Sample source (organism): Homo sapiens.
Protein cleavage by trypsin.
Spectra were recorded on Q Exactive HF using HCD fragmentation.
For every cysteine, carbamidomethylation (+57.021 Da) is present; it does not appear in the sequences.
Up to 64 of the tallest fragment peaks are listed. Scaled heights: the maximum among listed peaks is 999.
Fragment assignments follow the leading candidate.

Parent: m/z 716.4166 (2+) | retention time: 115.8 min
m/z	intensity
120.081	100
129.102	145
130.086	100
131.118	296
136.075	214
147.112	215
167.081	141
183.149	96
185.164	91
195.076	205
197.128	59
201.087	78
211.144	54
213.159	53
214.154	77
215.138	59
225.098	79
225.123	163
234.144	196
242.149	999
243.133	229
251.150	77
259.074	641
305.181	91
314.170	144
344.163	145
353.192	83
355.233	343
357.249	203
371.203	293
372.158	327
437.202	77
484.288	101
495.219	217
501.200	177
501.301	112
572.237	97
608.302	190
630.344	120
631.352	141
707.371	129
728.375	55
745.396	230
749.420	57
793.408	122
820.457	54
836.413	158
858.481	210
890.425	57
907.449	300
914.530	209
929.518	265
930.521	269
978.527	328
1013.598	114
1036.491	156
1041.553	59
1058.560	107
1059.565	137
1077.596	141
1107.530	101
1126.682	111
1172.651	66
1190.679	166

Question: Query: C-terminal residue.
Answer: K, that is, lysine.

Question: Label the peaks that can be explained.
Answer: y1 +K = 147.11, y2 +S = 234.14, y3 +A = 305.18, y7 = 749.42, y8 +A = 820.46, y10 +GT = 978.53, y11 +V = 1077.60, y12 +L = 1190.68, b2 +LQ = 242.15, b3 +L = 355.23, y1-H2O = 129.10, y1-NH3 = 130.09, y10-CH4SO = 914.53, y11-CH4SO = 1013.60, y12-CH4SO = 1126.68, b2-NH3 = 225.12, a2 = 214.15

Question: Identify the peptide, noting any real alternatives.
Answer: LQLVGTAAM(+15.99)LLASK, probability 99%

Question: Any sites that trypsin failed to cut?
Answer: Zero.